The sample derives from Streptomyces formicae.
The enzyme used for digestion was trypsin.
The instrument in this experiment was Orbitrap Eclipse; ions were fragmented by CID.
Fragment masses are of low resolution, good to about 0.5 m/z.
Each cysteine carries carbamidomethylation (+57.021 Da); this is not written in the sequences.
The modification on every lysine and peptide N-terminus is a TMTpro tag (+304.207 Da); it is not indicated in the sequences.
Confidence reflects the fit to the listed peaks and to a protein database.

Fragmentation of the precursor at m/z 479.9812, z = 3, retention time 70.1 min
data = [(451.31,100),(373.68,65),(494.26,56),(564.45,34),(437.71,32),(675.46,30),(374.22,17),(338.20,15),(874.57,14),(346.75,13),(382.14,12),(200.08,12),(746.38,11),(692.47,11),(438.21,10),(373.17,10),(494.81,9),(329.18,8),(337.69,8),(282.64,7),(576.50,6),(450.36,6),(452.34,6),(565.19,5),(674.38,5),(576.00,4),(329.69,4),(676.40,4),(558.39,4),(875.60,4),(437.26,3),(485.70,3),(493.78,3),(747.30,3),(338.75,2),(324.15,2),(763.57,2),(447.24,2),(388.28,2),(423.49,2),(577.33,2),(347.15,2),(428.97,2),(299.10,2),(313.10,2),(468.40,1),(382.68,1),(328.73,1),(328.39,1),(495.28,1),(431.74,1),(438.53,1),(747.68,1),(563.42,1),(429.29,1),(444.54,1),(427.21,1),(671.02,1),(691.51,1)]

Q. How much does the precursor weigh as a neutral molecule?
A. 1436.922 Da, i.e. (m/z − 1.00728) × 3.

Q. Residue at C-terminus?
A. Lysine (K).

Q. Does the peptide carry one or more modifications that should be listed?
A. No, there is none to report.

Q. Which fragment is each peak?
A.
| m/z | ion |
|---|---|
| 451.31 | y1 |
| 564.45 | y2 |
| 692.47 | y3 |
| 346.75 | y3++ |
| 763.57 | y4 |
| 382.14 | y4++ |
| 576.50 | b3 |
| 675.46 | b4 |
| 338.20 | b4++ |
| 746.38 | b5 |
| 373.68 | b5++ |
| 874.57 | b6 |
| 437.71 | b6++ |
| 494.26 | b7++ |
| 674.38 | y3-H2O |
| 558.39 | b3-H2O |
| 329.18 | b4-H2O++ |
| 452.34 | y1 isotope |
| 577.33 | b3 isotope |
| 676.40 | b4 isotope |
| 747.30 | b5 isotope |
| 875.60 | b6 isotope |

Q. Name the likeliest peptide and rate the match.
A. GLTVAQLK
Probability: 0.99